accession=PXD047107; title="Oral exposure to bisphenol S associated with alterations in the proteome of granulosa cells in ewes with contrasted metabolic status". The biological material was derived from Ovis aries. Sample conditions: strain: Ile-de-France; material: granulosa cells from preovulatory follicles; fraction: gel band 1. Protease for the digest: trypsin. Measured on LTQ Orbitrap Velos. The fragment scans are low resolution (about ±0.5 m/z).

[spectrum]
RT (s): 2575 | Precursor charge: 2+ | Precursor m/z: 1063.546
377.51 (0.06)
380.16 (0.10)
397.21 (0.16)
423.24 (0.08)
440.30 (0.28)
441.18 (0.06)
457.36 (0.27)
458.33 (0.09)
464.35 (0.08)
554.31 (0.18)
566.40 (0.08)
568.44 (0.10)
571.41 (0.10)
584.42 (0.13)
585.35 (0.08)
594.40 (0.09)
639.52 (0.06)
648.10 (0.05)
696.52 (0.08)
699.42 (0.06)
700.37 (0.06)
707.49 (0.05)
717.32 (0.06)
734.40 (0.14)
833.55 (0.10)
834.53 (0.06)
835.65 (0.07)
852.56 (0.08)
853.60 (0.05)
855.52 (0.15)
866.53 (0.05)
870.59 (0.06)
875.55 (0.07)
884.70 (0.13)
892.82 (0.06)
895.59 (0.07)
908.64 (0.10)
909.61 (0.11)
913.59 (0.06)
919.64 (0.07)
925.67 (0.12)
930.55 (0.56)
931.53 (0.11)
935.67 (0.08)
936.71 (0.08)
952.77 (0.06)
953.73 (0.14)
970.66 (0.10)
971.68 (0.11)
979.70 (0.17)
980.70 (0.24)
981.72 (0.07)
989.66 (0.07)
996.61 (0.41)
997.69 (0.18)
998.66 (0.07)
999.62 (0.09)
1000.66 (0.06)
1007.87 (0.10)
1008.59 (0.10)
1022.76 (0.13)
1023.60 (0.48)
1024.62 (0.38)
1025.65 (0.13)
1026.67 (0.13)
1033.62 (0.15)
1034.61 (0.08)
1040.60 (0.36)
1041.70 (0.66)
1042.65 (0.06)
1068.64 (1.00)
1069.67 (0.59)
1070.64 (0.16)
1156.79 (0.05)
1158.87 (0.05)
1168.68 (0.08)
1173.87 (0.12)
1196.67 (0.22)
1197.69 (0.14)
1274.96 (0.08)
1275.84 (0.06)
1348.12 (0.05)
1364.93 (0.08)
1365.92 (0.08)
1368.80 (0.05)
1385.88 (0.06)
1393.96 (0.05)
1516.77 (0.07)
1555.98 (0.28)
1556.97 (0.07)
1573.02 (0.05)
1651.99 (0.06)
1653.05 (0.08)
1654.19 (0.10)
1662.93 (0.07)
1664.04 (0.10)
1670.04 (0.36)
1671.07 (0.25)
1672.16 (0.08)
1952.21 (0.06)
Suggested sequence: RGHLFLQTDQPVYNPGQR
Est. probability: 0.99
Formula: C94H144N30O27
Share of listed intensity explained: 45%
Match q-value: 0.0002
Precursor neutral mass: 2125.077 Da
Residues whose order the peaks leave open: R1-L4, F5-Q7, P15-R18
Annotation: 440.30 is y4-NH3, 441.18 is y4-NH3 M+1, 457.36 is y4, 458.33 is y4 M+1, 464.35 is b4, 554.31 is y5-NH3, 571.41 is y5, 594.40 is b5-NH3, 696.52 is a6, 707.49 is b6-NH3, 717.32 is y6-NH3, 734.40 is y6, 833.55 is y7, 852.56 is b7, 853.60 is b7 M+1, 913.59 is y8-NH3, 925.67 is a8, 930.55 is y8, 931.53 is y8 M+1, 935.67 is b8-H2O, 953.73 is b8, 1040.60 is a9 or y9-H2O, 1068.64 is b9, 1069.67 is b9 M+1, 1168.68 is a10, 1196.67 is b10, 1197.69 is b10 M+1, 1555.98 is b13, 1556.97 is b13 M+1, 1651.99 is b14-H2O, 1662.93 is y14, 1670.04 is b14, 1671.07 is b14 M+1